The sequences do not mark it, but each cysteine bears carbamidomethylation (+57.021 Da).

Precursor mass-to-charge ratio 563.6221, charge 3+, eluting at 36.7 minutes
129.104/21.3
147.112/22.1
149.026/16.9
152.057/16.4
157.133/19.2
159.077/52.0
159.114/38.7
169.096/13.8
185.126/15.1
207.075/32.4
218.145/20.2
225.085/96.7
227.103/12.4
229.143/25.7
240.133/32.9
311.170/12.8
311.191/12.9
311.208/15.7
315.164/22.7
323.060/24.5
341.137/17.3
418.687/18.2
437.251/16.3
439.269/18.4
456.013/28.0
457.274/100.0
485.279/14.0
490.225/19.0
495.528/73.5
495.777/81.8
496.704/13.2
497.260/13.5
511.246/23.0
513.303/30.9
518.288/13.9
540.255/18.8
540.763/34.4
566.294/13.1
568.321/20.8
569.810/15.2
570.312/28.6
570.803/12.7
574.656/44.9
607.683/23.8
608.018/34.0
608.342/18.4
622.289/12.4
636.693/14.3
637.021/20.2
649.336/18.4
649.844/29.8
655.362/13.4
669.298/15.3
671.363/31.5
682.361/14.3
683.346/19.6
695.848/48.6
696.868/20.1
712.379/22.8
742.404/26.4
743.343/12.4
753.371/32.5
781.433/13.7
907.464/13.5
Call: ALNPEEKAQFEREK
Certainty: 0.90
Theoretical neutral mass: 1687.8529 Da | Explained intensity: 8% | Protein's organism: Chlamydomonas reinhardtii | Observed mass: 1687.844 Da | Stretches of unproven order: A1-L2, P4-E6, A8-E13
Assignments: {"147.112": "y1", "157.133": "a2", "185.126": "b2", "518.288": "y8++", "695.848": "y11++", "907.464": "y7"}

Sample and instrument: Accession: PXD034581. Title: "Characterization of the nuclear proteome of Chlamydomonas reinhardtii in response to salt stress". Sample: Chlamydomonas reinhardtii. Sample details: strain: CC-503 cw92 mt+; material: cells; extract: nuclear proteins; medium: TAP medium; time: 24 h. enzyme=trypsin. Mass spectrometer: maXis.